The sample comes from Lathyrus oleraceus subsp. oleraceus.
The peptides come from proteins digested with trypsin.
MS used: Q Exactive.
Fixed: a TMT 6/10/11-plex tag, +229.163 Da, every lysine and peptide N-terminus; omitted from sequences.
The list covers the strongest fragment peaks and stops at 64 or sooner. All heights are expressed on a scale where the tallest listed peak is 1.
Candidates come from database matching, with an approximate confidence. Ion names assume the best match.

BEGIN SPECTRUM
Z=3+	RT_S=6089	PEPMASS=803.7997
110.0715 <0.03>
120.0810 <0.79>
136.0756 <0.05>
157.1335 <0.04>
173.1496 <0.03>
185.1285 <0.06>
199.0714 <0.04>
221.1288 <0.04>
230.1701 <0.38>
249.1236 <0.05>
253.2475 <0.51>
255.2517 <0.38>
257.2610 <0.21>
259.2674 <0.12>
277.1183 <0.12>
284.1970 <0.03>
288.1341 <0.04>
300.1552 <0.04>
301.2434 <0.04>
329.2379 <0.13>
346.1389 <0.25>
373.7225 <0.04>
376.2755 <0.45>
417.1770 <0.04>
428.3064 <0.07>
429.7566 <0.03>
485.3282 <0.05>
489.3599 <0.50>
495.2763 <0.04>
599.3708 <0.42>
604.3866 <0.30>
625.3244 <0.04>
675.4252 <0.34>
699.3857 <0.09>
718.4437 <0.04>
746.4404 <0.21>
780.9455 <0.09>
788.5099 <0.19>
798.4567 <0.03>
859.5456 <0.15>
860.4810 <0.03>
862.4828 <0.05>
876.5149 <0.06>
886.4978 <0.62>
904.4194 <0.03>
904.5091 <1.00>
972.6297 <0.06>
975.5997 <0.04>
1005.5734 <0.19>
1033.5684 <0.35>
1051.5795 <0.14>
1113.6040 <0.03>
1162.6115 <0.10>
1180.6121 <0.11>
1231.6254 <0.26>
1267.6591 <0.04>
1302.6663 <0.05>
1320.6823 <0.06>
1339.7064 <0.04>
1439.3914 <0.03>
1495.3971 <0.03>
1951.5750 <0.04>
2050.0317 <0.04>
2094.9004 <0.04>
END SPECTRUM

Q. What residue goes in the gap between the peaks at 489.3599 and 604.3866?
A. The residue matching the gap of 115.0267 is aspartate (D), residue mass 115.0269.

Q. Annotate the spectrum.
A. imm. F (120.0810); int. LA-CO (157.1335); int. LA (185.1285); int. TF-CO (221.1288); intact tag (230.1701); int. TF (249.1236); int. FE (277.1183); int. AVL (284.1970); int. IAD (300.1552); a1 (301.2434); b1 (329.2379); y1 (376.2755); b2 (428.3064); b3 (485.3282); y2 (489.3599); b4 (599.3708); y3 (604.3866); y4 (675.4252); a5 (718.4437); b5 (746.4404); y5 (788.5099); y6 (859.5456); a7 (876.5149); b7-H2O (886.4978); b7 (904.5091); y7 (972.6297); b8-H2O (1033.5684); b8 (1051.5795); b9-H2O (1162.6115); b9 (1180.6121); b10 (1267.6591); b11-H2O (1320.6823)

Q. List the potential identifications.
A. {"VVGNFGTFESAVLAIADLK": "very high"}

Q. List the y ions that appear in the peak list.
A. y1, y2, y3, y4, y5, y6 and y7.

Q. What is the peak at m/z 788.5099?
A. What appears at m/z 788.5099 is y5, namely the last 5 residues (IADLK), charge 1+.

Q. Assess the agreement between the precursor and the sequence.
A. Error in ppm: +2.1 (calculated m/z 803.7980).